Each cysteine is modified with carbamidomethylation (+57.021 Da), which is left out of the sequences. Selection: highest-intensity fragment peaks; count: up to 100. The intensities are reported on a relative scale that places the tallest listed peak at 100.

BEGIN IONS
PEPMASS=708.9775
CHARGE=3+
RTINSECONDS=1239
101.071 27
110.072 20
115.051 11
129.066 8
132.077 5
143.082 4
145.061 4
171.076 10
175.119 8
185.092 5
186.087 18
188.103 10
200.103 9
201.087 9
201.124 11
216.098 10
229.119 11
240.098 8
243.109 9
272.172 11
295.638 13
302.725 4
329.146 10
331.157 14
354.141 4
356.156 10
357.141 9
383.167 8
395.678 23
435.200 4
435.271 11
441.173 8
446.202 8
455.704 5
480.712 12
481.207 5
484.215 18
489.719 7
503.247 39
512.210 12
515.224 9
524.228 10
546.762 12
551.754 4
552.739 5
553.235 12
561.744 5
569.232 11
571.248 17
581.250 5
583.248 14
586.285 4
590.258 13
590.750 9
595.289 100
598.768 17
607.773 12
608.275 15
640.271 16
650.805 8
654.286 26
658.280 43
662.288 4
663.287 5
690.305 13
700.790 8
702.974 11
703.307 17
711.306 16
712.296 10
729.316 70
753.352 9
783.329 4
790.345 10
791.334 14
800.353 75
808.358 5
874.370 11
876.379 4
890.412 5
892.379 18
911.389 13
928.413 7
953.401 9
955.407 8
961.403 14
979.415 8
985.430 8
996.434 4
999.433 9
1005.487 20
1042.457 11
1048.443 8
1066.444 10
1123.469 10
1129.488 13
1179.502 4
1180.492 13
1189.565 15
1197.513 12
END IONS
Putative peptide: QSGTPHAETSSGGQAASSHEQA
How sure: almost certain
Modifications: none | Elemental formula: C83H129N29O37 | Monoisotopic mass: 2123.9104 Da | Mass error: +0.1 ppm | Backbone bonds with an ion: 13 of 21 | Protein match: Filaggrin (FLG, P20930) | Protein's organism: Homo sapiens | Order taken from the database: Q1-S2, G3-T4, P5-H6, A7-E8, T9-S10, H19-A22
Fragment assignments:
101.07 a1+
110.07 H immonium
115.05 int GG
143.08 int AA
145.06 int SG
186.09 int GQ
188.10 a2+
200.10 y2-H2O+
201.09 y2-NH3+
216.10 b2+
243.11 int GGQ
295.64 b6-H2O++
329.15 y3-H2O+
331.16 b7-H2O++
354.14 int SHE
356.16 b4-H2O+
357.14 b4-NH3+
383.17 int ASSH
395.68 b8-H2O++
435.20 int PHAE
441.17 int SSHE
446.20 b9-H2O++
455.70 y9-H2O++
484.22 y4+
489.72 b10-H2O++
553.24 y5-H2O+
561.74 b12-H2O++
571.25 y5+
590.75 b13-NH3++
608.28 b6+
640.27 y6-H2O+
654.29 b14-H2O++
658.28 y6+
662.29 b7-NH3+
663.29 b14++
702.97 precursor-H2O+++
703.31 precursor-NH3+++
711.31 y7-H2O+
712.30 y7-NH3+
729.32 y7+
783.33 y8-NH3+
790.35 b8-H2O+
791.33 b8-NH3+
800.35 y8+
808.36 b8+
876.38 y18++
892.38 b9-NH3+
911.39 y9-NH3+
928.41 y9+
955.41 y20++
979.42 b10-NH3+
985.43 y10+
996.43 b10+
1042.46 y11+
1066.44 b11-NH3+
1123.47 b12-NH3+
1129.49 y12+
1179.50 b13-H2O+
1180.49 b13-NH3+
1197.51 b13+

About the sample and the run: Sample species: Homo sapiens. Sample conditions: material: saliva; clinical group: healthy; fraction: 7. Fragmentation method: HCD.